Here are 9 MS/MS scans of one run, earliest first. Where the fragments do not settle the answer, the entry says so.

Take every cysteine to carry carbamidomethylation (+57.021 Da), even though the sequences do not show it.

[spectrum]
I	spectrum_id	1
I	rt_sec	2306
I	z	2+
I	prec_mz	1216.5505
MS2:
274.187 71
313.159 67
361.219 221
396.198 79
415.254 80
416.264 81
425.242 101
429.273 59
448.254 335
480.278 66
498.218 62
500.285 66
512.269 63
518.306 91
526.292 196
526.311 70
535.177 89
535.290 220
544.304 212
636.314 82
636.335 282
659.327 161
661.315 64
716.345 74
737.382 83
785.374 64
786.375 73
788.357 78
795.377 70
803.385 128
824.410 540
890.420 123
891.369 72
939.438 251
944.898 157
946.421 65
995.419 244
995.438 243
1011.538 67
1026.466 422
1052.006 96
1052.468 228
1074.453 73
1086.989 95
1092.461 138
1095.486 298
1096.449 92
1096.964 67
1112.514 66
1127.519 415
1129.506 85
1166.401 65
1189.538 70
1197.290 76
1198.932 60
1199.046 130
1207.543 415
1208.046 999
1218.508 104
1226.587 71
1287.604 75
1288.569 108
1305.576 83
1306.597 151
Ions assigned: nothing assigned
Ranking: unassigned
Measured neutral mass: 2431.086 Da

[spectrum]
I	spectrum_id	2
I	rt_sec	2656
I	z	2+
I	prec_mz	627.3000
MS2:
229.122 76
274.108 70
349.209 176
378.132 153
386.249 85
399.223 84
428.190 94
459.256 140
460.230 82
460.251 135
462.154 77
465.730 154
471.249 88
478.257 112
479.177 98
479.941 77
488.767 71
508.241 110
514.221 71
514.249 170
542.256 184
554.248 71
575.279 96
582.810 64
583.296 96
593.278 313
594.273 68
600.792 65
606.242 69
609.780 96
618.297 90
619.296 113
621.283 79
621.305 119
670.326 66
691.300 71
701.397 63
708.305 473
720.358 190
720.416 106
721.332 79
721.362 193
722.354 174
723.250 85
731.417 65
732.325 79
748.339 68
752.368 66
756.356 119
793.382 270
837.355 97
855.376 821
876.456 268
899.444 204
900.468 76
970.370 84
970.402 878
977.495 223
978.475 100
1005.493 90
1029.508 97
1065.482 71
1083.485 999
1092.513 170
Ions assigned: 349.209: y3 +TTK | 593.278: y5 +DE | 708.305: y6 +D | 855.376: y7 +F | 428.190: y7++ | 970.402: y8 +D | 1083.485: y9 +L | 399.223: b4 | 1065.482: y9-H2O | 618.297: p-H2O++ | 378.132: internal DFD
Ranking:
1) AVLDFDDETTK (confidence 99%)
Molecular formula: C54H84N12O22; Calculated mass: 1252.5823 Da; Measured neutral mass: 1252.585 Da

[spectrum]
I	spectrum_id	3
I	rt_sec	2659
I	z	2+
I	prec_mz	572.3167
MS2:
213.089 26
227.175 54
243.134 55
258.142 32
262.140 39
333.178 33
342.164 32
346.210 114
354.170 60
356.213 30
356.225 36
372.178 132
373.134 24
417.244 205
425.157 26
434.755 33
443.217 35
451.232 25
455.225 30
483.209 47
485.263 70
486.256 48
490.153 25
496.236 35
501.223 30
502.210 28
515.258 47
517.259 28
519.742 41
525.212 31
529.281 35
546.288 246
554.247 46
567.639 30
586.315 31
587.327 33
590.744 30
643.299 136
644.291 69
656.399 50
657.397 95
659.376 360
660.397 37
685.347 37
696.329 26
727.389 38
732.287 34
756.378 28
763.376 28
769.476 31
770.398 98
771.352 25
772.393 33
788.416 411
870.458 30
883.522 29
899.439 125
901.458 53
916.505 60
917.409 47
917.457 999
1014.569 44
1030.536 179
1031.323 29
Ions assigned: 346.210: y3 +AQK | 417.244: y4 +A | 546.288: y5 +E | 659.376: y6 +L | 788.416: y7 +E | 917.457: y8 +E | 1030.536: y9 +L | 227.175: b2 +LL | 356.213: b3 +E | 485.263: b4 +E | 727.389: b6 +LE | 258.142: y2-NH3 | 770.398: y7-H2O | 899.439: y8-H2O | 243.134: internal LE | 372.178: internal LEE | 501.223: internal EELE
Ranking:
1) LLEELEAAQK (confidence 99%)
Molecular formula: C50H86N12O18; Calculated mass: 1142.6183 Da; Measured neutral mass: 1142.619 Da

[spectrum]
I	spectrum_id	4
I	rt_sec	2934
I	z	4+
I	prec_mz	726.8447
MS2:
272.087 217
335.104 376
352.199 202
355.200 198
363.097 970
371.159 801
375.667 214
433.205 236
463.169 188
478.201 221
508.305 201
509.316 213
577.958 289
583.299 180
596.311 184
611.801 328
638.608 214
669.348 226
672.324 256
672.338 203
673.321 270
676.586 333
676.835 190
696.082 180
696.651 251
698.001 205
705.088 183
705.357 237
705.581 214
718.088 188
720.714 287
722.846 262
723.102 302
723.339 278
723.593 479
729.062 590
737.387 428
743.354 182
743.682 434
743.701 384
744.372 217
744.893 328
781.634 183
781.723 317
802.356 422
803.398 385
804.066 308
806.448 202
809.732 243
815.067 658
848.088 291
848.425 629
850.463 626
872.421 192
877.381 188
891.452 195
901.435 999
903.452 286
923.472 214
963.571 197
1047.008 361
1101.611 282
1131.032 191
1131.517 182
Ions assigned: 508.305: y4 | 737.387: y6 +ND | 850.463: y7 +I | 744.893: y12++ | 577.958: y14+++ +NE | 698.001: y17+++ +CSL | 743.701: y18+++ +H | 815.067: y20+++ +TL | 848.088: y21+++ +V | 901.435: y22+++ +C | 705.088: y23++++ +D | 363.097: b3 +SDC | 723.339: b18+++ | 478.201: b8-H2O++ | 335.104: a3 | 352.199: internal TLH | 848.425: y21+++ M+1
Ranking:
1) SDCVTLHCSLNEHNHHLINDFTIK (confidence 90%)
Molecular formula: C123H190N38O40S2; Calculated mass: 2903.3443 Da; Measured neutral mass: 2903.350 Da

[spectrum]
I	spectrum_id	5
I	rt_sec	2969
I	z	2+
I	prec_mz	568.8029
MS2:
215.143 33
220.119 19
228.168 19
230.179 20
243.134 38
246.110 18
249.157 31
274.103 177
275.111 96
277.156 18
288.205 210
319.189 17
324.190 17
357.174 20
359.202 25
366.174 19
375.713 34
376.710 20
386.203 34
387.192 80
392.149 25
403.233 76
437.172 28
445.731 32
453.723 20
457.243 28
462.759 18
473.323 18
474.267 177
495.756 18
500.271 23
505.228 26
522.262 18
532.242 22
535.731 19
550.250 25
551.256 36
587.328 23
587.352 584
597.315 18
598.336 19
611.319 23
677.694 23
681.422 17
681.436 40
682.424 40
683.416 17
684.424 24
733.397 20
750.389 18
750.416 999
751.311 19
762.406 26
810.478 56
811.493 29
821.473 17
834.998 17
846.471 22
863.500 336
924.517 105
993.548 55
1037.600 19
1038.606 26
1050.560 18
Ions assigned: 288.205: y2 +LR | 474.267: y4 +DA | 587.352: y5 +I | 863.500: y7 +YL | 274.103: b3 +GSE | 437.172: b4 +Y | 550.250: b5 +L | 457.243: y4-NH3 | 682.424: y6-H2O | 683.416: y6-NH3 | 846.471: y7-NH3 | 532.242: b5-H2O | 246.110: a3 | 277.156: internal YL
Ranking:
1) GSEYLIDALR (confidence 70%)
2) GSEYLIADLR (confidence 15%)
3) something unlisted (confidence 15%)
Measured neutral mass: 1135.591 Da

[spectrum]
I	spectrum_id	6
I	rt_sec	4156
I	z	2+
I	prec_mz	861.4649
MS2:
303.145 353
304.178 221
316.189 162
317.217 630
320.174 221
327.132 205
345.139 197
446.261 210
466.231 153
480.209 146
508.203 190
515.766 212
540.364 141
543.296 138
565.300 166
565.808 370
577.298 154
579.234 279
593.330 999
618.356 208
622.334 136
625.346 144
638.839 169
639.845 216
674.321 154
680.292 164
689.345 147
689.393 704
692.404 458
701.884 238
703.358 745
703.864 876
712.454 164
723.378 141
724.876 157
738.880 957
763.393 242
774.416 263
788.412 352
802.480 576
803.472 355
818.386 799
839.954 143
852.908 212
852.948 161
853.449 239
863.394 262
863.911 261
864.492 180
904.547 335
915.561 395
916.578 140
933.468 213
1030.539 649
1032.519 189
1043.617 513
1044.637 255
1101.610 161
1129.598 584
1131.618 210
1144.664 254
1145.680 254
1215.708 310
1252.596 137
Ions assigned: 618.356: y5 | 689.393: y6 +A | 802.480: y7 +L | 915.561: y8 +L | 1043.617: y9 +Q | 1144.664: y10 +T | 1215.708: y11 +A | 327.132: b3-NH3 | 852.948: p-NH3++ | 853.449: p-NH3++ M+1
Ranking:
1) NTQYATQLLAQTTLR (confidence 98%)
Molecular formula: C74H124N22O25; Calculated mass: 1720.9108 Da; Measured neutral mass: 1720.915 Da

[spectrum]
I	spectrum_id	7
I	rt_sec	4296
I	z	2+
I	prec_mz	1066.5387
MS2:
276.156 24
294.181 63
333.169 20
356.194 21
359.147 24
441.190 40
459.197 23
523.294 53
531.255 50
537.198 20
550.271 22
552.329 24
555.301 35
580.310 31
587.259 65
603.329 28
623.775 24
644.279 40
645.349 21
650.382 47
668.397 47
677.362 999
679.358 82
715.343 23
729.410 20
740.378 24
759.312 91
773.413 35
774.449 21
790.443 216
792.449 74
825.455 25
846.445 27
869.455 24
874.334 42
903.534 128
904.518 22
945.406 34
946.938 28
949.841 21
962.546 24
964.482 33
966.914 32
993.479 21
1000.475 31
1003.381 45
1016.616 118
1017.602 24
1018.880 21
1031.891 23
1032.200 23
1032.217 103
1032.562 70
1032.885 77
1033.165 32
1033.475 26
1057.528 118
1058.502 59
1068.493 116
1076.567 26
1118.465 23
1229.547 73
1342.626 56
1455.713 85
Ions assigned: nothing assigned
Ranking: unidentified
Measured neutral mass: 2131.063 Da

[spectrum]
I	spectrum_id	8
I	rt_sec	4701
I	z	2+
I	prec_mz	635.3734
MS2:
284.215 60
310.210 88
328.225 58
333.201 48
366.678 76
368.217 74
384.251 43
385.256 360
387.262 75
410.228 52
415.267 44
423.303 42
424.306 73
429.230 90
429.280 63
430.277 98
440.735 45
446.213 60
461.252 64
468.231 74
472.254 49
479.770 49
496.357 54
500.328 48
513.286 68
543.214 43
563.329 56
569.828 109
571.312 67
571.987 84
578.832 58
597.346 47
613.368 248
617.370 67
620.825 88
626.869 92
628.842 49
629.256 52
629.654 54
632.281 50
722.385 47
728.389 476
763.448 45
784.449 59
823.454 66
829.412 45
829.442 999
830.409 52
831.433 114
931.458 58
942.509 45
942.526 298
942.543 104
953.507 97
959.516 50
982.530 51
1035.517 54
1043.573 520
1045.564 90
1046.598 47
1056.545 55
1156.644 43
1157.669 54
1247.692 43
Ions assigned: 385.256: y3 +PIR | 613.368: y5 +LD | 728.389: y6 +D | 829.442: y7 +T | 942.526: y8 +I | 1043.573: y9 +T | 578.832: y10++ +L | 328.225: b3 +LLT | 513.286: y9-H2O++ | 569.828: y10-H2O++ | 310.210: b3-H2O
Ranking:
1) LLTITDLDPIR (confidence 99%)
Molecular formula: C57H100N14O18; Calculated mass: 1268.7340 Da; Measured neutral mass: 1268.732 Da

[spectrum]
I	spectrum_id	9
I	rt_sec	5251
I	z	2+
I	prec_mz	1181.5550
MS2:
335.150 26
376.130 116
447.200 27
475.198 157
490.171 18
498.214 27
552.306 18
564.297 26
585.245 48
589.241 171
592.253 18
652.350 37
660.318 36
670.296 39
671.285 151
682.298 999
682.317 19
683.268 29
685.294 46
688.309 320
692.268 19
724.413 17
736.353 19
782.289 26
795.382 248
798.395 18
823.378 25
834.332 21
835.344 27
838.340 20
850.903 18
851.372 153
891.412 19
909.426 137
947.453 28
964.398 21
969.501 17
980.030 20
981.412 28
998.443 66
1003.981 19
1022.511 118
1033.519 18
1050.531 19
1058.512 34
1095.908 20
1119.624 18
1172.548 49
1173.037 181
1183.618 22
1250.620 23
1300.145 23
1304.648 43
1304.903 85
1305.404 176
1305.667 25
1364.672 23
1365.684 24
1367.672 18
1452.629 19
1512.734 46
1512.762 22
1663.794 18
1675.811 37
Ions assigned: nothing assigned
Ranking: unidentified
Measured neutral mass: 2361.095 Da

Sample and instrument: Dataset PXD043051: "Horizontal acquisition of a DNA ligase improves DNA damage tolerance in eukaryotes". Source organism: Adineta vaga. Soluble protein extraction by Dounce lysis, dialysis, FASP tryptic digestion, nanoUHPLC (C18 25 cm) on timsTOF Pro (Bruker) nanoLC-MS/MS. Sample details: material: whole animal soluble protein extract. Protein digestion was performed with trypsin. These spectra were measured on timsTOF Pro.